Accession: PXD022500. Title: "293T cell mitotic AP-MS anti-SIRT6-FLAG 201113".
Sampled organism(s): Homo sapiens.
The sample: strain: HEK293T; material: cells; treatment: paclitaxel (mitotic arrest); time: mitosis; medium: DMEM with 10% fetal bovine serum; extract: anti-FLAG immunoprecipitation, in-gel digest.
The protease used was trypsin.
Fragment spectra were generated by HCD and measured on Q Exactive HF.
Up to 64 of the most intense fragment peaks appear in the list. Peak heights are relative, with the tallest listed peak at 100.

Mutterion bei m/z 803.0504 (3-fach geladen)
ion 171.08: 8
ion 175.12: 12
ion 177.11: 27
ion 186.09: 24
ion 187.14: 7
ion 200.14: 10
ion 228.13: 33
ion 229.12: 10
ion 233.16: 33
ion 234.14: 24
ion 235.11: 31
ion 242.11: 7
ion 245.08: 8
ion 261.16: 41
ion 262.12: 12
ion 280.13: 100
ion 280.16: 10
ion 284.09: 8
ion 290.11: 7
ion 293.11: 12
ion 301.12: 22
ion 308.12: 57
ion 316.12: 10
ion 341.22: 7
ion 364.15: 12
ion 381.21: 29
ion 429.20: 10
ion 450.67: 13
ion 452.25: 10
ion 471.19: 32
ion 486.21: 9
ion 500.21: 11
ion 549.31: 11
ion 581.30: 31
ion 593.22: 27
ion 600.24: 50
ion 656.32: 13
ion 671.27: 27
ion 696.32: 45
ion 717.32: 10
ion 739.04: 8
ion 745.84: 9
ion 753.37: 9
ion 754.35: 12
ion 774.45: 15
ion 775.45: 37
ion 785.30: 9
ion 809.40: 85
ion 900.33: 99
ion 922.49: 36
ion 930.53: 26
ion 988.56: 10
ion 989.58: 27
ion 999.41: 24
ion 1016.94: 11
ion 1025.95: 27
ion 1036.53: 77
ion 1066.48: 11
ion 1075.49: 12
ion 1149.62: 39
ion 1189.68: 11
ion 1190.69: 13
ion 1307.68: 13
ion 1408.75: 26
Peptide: (cam)-SYYEANDVTSAINIIDEAFSK (fair)
Measured neutral mass: 2406.129 Da
Interpreted peaks: 234.14 is y2 | 381.21 is y3 | 452.25 is y4 | 581.30 is y5 | 696.32 is y6 | 809.40 is y7 | 922.49 is y8 | 1036.53 is y9 | 1149.62 is y10 | 1307.68 is y12 | 1408.75 is y13 | 308.12 is b2 | 471.19 is b3 | 600.24 is b4 | 671.27 is b5 | 785.30 is b6 | 900.33 is b7 | 999.41 is b8 | 290.11 is b2-H2O | 280.13 is a2 | 186.09 is int(AN) | 200.14 is int(IN-CO) | 228.13 is int(IN) | 229.12 is int(ID) | 235.11 is int(FS) | 245.08 is int(DE) | 293.11 is int(YE) | 301.12 is int(AND) | 316.12 is int(DEA) | 341.22 is int(INI) | 364.15 is int(YEA) | 429.20 is int(IDEA)